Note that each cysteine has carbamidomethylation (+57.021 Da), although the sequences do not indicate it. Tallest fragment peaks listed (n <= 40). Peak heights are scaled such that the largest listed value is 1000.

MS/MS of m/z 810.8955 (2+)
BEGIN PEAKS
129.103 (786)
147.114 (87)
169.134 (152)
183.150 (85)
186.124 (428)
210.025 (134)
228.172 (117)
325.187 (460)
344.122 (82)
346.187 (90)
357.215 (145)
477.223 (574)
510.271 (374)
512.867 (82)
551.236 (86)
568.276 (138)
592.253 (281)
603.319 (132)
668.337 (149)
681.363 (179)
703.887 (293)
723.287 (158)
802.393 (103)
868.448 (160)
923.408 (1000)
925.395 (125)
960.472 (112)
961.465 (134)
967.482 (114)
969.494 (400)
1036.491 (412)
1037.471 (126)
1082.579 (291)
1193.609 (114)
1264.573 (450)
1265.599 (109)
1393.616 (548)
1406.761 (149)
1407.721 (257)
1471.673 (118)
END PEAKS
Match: KVENNLISMDMNGR (99%)
Modifications: none
Chemical formula: C65H113N21O23S2
Monoisotopic mass: 1619.7760 Da
Precursor mass error: +0.3 ppm
Share of listed intensity explained: 43%
Bond coverage: 8 of 13
Measured neutral mass: 1619.776 Da
Order not fixed by the main ion series: K1-V2, I7-S8, N12-R14
Annotation:
* 228.172 = b2
* 346.187 = y3
* 357.215 = b3
* 477.223 = y4
* 568.276 = b5-NH3
* 592.253 = y5
* 681.363 = b6-NH3
* 723.287 = y6
* 802.393 = parent-NH3^2
* 923.408 = y8
* 1036.491 = y9
* 1264.573 = y11
* 1393.616 = y12

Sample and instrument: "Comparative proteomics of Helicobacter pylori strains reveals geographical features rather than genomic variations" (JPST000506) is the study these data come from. Conditions of this sample: organism: Helicobacter pylori. Proteins were subjected to digestion with trypsin.